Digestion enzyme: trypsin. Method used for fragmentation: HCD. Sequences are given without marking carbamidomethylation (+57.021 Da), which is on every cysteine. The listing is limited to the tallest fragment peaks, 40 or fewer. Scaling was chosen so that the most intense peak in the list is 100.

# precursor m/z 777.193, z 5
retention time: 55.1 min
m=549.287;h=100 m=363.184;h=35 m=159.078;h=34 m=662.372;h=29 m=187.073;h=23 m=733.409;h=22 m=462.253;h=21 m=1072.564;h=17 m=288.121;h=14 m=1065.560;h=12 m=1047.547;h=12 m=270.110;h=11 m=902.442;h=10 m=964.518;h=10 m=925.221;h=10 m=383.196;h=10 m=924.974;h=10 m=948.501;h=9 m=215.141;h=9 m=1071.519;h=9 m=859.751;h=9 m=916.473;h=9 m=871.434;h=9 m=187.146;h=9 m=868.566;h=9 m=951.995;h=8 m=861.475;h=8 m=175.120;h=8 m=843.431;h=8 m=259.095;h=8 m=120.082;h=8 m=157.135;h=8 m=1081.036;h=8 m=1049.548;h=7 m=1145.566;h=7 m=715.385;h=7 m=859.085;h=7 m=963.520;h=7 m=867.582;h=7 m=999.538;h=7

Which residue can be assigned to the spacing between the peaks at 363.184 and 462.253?
They sit 99.069 apart, and that matches valine (V) (residue mass 99.068).

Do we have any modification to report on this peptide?
No modification to report.

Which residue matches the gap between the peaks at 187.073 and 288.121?
The separation is 101.048, consistent with threonine (T) at residue mass 101.048.

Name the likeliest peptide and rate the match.
DATLLIHEATLEDGLEEEAVEKTHSTTSQAISVGMR
Match confidence: 99%

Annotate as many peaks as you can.
a2 at 159.078; y1 at 175.120; b2 at 187.073; internal TL-CO at 187.146; internal TL at 215.141; internal EE at 259.095; b3-H2O at 270.110; b3 at 288.121; y3 at 363.184; b4-H2O at 383.196; y4 at 462.253; y5 at 549.287; y6 at 662.372; y7 at 733.409; y24^3 at 859.085; y8 at 861.475; y17^2 at 916.473; y9 at 948.501; y18^2 at 951.995; b9 at 964.518; b10-H2O at 1047.547; y10 at 1049.548; b10 at 1065.560; y20^2 at 1081.036; y21^2 at 1145.566

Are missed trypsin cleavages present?
The number of missed sites is 1: after K22.

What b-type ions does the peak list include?
b2, b3, b9 and b10.